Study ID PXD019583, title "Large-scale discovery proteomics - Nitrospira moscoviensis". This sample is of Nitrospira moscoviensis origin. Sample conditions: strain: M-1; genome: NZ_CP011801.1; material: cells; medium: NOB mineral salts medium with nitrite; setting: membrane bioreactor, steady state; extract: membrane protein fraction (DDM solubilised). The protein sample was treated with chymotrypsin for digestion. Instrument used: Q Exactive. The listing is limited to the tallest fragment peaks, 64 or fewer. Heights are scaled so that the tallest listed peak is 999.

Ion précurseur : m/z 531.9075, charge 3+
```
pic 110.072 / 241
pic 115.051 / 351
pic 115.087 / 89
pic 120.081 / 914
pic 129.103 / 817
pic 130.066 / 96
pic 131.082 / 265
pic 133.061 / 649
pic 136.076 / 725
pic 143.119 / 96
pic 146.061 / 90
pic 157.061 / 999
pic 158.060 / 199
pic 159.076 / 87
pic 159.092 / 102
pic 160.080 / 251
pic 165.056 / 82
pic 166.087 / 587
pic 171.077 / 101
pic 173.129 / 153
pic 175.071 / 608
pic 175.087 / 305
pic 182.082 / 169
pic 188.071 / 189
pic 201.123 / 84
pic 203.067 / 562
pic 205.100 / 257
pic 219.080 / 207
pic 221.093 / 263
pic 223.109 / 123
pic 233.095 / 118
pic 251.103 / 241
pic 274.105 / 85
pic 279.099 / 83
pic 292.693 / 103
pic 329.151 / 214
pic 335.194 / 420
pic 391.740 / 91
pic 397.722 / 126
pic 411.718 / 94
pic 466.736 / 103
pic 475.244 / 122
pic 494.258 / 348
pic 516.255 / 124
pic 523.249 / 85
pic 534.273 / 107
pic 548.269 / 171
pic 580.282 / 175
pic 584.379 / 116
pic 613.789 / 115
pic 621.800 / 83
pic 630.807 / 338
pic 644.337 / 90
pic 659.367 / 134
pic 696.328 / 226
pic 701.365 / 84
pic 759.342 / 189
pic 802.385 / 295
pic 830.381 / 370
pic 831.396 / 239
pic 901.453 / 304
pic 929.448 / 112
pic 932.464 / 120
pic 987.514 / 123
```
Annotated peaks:
- 166.087: y(1)
- 329.151: y(2)
- 987.514: y(7)
- 494.258: y(7)^2+
- 580.282: y(9)^2+
- 630.807: y(10)^2+
- 696.328: y(11)^2+
- 203.067: b(2)
- 621.800: y(10)-18^2+
- 175.071: a(2)
- 274.105: internal TGD
- 120.081: imm F
- 136.076: imm Y
Peptide matches:
1. SDMTGDKRMKDYF, probability 99%
Elemental formula: C67H104N18O23S2
Calculated monoisotopic mass: 1592.6963 Da
Precursor mass error: +2.7 ppm
Intensity explained: 32%
Backbone bonds with an ion: 6 of 12
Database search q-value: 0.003
Precursor neutral mass: 1592.701 Da
Residues the ladder does not order: S1-D2, G5-D6, K7-D11